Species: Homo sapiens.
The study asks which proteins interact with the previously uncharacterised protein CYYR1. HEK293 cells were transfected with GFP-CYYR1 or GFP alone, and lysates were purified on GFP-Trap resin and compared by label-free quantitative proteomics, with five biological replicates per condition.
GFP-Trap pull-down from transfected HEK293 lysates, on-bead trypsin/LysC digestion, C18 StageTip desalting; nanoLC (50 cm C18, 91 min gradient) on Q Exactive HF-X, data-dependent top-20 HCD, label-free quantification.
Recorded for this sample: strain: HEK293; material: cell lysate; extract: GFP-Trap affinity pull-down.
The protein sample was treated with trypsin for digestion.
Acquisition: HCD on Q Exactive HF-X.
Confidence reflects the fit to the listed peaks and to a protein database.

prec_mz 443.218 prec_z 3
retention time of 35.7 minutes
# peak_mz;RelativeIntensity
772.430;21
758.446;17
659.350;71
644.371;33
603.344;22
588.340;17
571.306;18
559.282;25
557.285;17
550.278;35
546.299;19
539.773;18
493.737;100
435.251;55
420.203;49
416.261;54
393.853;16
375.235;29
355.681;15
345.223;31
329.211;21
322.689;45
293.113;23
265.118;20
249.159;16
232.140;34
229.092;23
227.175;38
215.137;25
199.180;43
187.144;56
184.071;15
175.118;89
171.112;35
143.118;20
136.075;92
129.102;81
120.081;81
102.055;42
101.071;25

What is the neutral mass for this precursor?
1326.632 Da, which is the difference m/z − 1.00728 multiplied by 3.

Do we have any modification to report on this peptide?
No modifications to list.

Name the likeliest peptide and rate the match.
NNIFEESYRR
Est. probability: 0.99

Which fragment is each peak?
175.118: y(1) +R
355.681: y(5)^2
420.203: y(6)^2 +E
493.737: y(7)^2 +F
550.278: y(8)^2 +I
229.092: b(2) +NN
102.055: immonium E
120.081: immonium F
136.075: immonium Y
Likely co-fragmented peptide: VKVDEVGGEALGR (3+), giving y(2) 232.140, y(3) 345.223, y(4) 416.261, b(5) 571.306, y(7) 659.350